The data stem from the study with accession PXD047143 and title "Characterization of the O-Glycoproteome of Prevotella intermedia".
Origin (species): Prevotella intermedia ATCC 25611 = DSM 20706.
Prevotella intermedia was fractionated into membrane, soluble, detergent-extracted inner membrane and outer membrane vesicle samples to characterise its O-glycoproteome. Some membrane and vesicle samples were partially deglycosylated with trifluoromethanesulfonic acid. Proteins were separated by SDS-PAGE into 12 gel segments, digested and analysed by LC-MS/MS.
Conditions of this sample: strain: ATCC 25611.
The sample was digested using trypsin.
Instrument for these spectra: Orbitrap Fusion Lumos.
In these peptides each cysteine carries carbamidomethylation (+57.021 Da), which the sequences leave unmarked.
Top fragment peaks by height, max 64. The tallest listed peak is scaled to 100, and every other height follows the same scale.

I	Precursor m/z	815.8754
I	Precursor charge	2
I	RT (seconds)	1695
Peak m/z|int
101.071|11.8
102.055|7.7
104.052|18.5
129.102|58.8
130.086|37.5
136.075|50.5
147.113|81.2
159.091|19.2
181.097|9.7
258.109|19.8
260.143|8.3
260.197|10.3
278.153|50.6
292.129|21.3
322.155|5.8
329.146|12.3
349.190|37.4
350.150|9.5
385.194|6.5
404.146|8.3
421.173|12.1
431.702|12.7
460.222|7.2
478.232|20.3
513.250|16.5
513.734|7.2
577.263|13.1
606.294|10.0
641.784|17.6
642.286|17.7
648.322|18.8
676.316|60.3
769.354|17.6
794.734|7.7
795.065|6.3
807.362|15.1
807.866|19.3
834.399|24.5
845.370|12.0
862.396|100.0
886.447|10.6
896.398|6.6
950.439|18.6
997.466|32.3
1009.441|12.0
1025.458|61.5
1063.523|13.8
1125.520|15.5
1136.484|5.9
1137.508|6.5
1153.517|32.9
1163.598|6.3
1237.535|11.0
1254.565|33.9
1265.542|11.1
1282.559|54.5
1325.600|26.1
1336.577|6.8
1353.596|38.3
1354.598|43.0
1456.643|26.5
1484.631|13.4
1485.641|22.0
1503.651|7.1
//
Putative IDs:
- RNNQYWYQEAMK (prob. 99%)
Modified residues: none
Chemical formula: C72H103N21O21S
Monoisotopic mass: 1629.7358 Da
Share of listed intensity explained: 90%
Observed mass: 1629.736 Da
Order taken from the database: R1-N3
Identified fragments: 862.396: b6, 147.113: y1, 1025.458: b7, 676.316: b5, 129.102: y1-H2O, 1282.559: b9, 278.153: y2, 136.075: Imm-Y, 1354.598: b10 M+1, 1353.596: b10, 130.086: y1-NH3, 349.190: y3, 1254.565: a9, 1153.517: b8, 997.466: a7, 1456.643: y11-H2O, 1325.600: a10, 834.399: a6, 1485.641: b11 M+1, 292.129: internal-QY, 478.232: y4, 258.109: internal-QE, 807.866: precursor-NH3 2+ M+1, 159.091: Imm-W, 648.322: a5, 104.052: Imm-M, 642.286: b9 2+ M+1, 641.784: b9 2+, 769.354: y6, 513.250: b4, 1125.520: a8, 807.362: precursor-NH3 2+, 1484.631: b11, 577.263: b8 2+, 431.702: b6 2+, 329.146: internal-QEA, 421.173: internal-YQE, 845.370: b6-NH3, 101.071: Imm-Q, 1265.542: b9-NH3, 606.294: y5, 350.150: internal-YW, 260.143: y2-H2O, 102.055: Imm-E, 460.222: y4-H2O, 1336.577: b10-NH3, 385.194: b3, 1136.484: b8-NH3, 322.155: internal-YW-CO